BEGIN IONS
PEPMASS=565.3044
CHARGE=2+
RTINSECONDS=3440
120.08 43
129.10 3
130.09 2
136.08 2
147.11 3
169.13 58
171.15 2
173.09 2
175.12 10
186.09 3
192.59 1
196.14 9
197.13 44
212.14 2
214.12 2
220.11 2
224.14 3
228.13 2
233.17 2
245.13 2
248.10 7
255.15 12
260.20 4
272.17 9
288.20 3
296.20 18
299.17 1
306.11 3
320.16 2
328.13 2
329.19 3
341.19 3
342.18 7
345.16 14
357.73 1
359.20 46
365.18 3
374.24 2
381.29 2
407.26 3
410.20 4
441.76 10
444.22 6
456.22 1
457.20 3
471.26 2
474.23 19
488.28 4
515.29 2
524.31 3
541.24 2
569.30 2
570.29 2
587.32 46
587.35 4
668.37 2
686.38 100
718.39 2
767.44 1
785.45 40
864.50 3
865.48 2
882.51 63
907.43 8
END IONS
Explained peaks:
175.12	y1 +R
272.17	y2 +P
359.20	y3 +S
474.23	y4 +D
587.32	y5 +L
686.38	y6 +V
785.45	y7 +V
882.51	y8 +P
441.76	y8^2
515.29	y9^2 +F
248.10	b2 +[Carbamyl]-GF
345.16	b3 +P
444.22	b4 +V
255.15	y2-17
341.19	y3-18
342.18	y3-17
456.22	y4-18
457.20	y4-17
569.30	y5-18
570.29	y5-17
668.37	y6-18
767.44	y7-18
864.50	y8-18
865.48	y8-17
220.11	a2
169.13	int PV-28
197.13	int PV
245.13	int FP
296.20	int PVV
524.31	int PVVLD
120.08	Imm-F
Best hit: [Carbamyl]-GFPVVLDSPR (confidence 0.99)
Elemental formula: C51H80N14O15; Calculated mass: 1128.5928 Da; Error: +1.3 ppm; Share of listed intensity explained: 86%; Bonds covered: 9 of 9; Protein match: Protein-arginine deiminase type-2 (PADI2, Q9Y2J8); Residues whose order the peaks leave open: none

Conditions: Source organism: Homo sapiens. Recorded for this sample: clinical group: histologically normal; time: adult; material: monocytes; extract: basic reversed-phase peptide fractionation; method: basic reversed-phase fractionation, LTQ Orbitrap Elite; fraction: 26. Cleaved with trypsin. MS/MS fragmentation: HCD.